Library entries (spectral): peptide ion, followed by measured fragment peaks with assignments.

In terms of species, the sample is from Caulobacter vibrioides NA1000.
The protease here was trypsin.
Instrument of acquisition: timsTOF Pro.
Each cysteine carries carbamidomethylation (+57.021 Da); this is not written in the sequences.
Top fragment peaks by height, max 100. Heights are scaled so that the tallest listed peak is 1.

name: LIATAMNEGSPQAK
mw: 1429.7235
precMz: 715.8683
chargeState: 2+
peak_list:
  199.184: 0.064  # a2
  227.180: 0.089
  276.141: 0.105
  298.215: 0.193  # b3
  303.183: 0.065
  339.202: 0.096
  357.247: 0.061
  358.217: 0.143
  381.246: 0.089  # b4-H2O
  387.208: 0.073
  399.262: 0.135  # b4
  402.188: 0.067
  443.259: 0.277  # y4
  444.269: 0.170
  445.229: 0.173
  446.201: 0.079
  458.235: 0.063
  460.261: 0.063
  461.006: 0.057
  463.237: 0.099
  470.295: 0.125  # b5
  472.187: 0.056
  482.260: 0.090
  491.480: 0.094
  511.235: 0.069
  512.288: 0.088  # y5-H2O
  512.704: 0.089
  519.221: 0.061
  525.693: 0.077
  526.339: 0.070
  530.289: 0.276  # y5
  532.183: 0.100
  534.776: 0.120
  542.745: 0.245
  545.200: 0.076
  550.756: 0.075
  552.240: 0.073
  558.648: 0.073
  559.299: 0.065
  569.705: 0.077
  572.210: 0.069
  578.934: 0.069
  580.227: 0.094
  583.309: 0.094
  584.330: 0.067
  585.284: 0.085
  587.297: 0.069
  587.317: 0.357  # y6
  594.275: 0.067  # y12-NH3 2+
  594.772: 0.303
  597.270: 0.077
  598.265: 0.061
  599.028: 0.063
  602.784: 0.356  # y12 2+
  606.776: 0.138
  611.749: 0.082
  613.807: 0.058
  618.752: 0.055
  620.285: 0.096
  623.353: 0.071
  625.335: 0.067
  638.723: 0.061
  640.766: 0.099
  645.271: 0.054
  658.235: 0.063
  659.316: 0.101  # y13 2+
  659.833: 0.160
  664.821: 0.064
  665.282: 0.083
  670.368: 0.082
  670.688: 0.063
  687.842: 0.148
  694.388: 0.063
  695.853: 0.060
  696.350: 0.073
  697.249: 0.076
  706.357: 0.388
  707.847: 0.093
  707.868: 0.065
  717.859: 0.379
  718.338: 0.090
  719.361: 0.087
  747.591: 0.060
  812.383: 0.073  # y8-H2O
  830.394: 0.688  # y8
  844.428: 0.093  # b8
  858.423: 0.160
  859.451: 0.062
  953.429: 0.058
  961.440: 0.757  # y9
  972.465: 0.069
  987.425: 0.054
  988.471: 0.115  # b10
  1032.464: 0.283
  1032.487: 0.260  # y10
  1133.519: 0.437  # y11
  1187.529: 0.076  # y12-NH3
  1204.558: 0.555  # y12
  1255.577: 0.473
  1430.733: 1.000  # precursor
ID confidence: 0.99

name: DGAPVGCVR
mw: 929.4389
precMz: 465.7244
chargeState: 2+
peak_list:
  216.097: 0.013  # a3
  228.603: 0.016
  235.155: 0.018
  271.176: 0.012
  272.168: 0.019
  288.197: 0.011
  315.121: 0.012
  320.623: 0.014
  323.169: 0.010
  325.150: 0.011
  334.557: 0.011
  341.144: 0.011  # b4
  343.103: 0.032
  344.689: 0.025
  344.698: 0.014
  352.194: 0.011
  353.101: 0.014
  358.123: 0.014
  358.576: 0.012
  372.575: 0.013
  377.562: 0.016
  380.824: 0.011
  387.584: 0.017
  391.691: 0.026
  395.090: 0.011
  397.574: 0.011
  399.157: 0.011
  400.113: 0.011
  402.279: 0.013
  407.118: 0.015
  412.079: 0.015
  418.248: 0.012
  437.133: 0.014
  437.649: 0.015
  447.245: 0.011
  454.133: 0.012
  461.190: 0.012
  473.224: 0.014  # y4-H2O
  474.207: 0.021  # y4-NH3
  475.231: 0.016
  485.252: 0.011
  491.236: 0.441  # y4
  492.263: 0.016
  504.276: 0.033
  513.251: 0.014
  544.052: 0.012
  558.070: 0.014
  590.307: 0.437  # y5
  590.362: 0.013
  593.314: 0.025
  596.155: 0.011
  620.248: 0.012
  635.133: 0.014
  638.130: 0.011
  654.150: 0.012
  669.332: 0.069
  670.368: 0.015
  671.188: 0.011
  687.358: 1.000  # y6
  732.381: 0.010
  751.246: 0.011
  758.396: 0.028  # y7
  760.394: 0.021
  764.362: 0.014
ID confidence: 0.95